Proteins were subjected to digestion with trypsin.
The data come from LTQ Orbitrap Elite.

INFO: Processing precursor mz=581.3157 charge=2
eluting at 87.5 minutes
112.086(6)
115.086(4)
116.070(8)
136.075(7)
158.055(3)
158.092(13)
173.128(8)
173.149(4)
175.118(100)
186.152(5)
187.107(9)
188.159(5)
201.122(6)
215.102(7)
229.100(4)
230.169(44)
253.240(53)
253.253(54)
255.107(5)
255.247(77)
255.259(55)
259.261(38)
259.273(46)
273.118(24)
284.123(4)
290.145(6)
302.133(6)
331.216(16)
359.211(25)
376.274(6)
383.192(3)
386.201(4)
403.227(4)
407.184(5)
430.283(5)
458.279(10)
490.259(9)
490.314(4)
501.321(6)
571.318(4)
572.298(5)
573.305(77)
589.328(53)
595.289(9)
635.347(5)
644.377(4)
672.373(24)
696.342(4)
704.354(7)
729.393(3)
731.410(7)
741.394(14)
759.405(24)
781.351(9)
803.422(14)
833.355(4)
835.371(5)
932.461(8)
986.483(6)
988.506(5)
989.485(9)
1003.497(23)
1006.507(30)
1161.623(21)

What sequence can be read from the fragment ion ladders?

Given a precursor m/z of 581.3157 and a charge of 2+, the neutral mass equals 1160.617 Da.

y series, C-terminal end first, starting from the mass of water plus a proton (19.018):
y1 175.118: +156.100 = R
y2 290.145: +115.027 = D
y3 403.227: +113.082 = L/I
y4 490.259: +87.032 = S
y5 589.328: +99.069 = V
y6 704.354: +115.026 = a gap consistent with D
y7 803.422: +99.068 = V
How far from the last y ion to MH+? 358.20 = E with the terminal +229.16

Beginning at a proton (1.007), read the b ions from the N-terminus:
b1 359.211: +358.204 = E with the terminal +229.16
b2 458.279: +99.068 = V
b3 573.305: +115.026 = a gap consistent with D
b4 672.373: +99.068 = V
b5 759.405: +87.032 = S
Between the last b ion and the whole peptide (MH+ - H2O): 384.21 = a stretch of undetermined residues

That gives [TMT6plex]-EV[115.026 Da]VSLDR; these steps do not settle the rest. Any L could be I.

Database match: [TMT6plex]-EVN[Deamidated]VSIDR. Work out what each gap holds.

115.026: N[Deamidated], 115.027 by calculation
Its calculated mass is 1160.624 Da, and the precursor gives 1160.617.

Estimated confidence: very strong
Peak labels:
| m/z | ion |
|---|---|
| 175.118 | y(1) |
| 573.305 | b(3) |
| 589.328 | y(5) |
| 230.169 | whole tag |
| 359.211 | b(1) |
| 759.405 | b(5) |
| 672.373 | b(4) |
| 273.118 | y(2)-17 |
| 1161.623 | prec |
| 331.216 | a(1) |
| 803.422 | y(7) |
| 741.394 | b(5)-18 |
| 158.092 | y(1)-17 |
| 458.279 | b(2) |
| 490.259 | y(4) |
| 187.107 | VS internal |
| 173.128 | SI-28 internal |
| 215.102 | VN[Deamidated] internal |
| 704.354 | y(6) |
| 731.410 | a(5) |
| 290.145 | y(2) |
| 201.122 | SI internal |
| 112.086 | imm R-17 |
| 302.133 | N[Deamidated]VS internal |
| 572.298 | y(5)-17 |
| 430.283 | a(2) |
| 386.201 | y(3)-17 |
| 403.227 | y(3) |
| 284.123 | N[Deamidated]VS-18 internal |
| 644.377 | a(4) |
| 571.318 | y(5)-18 |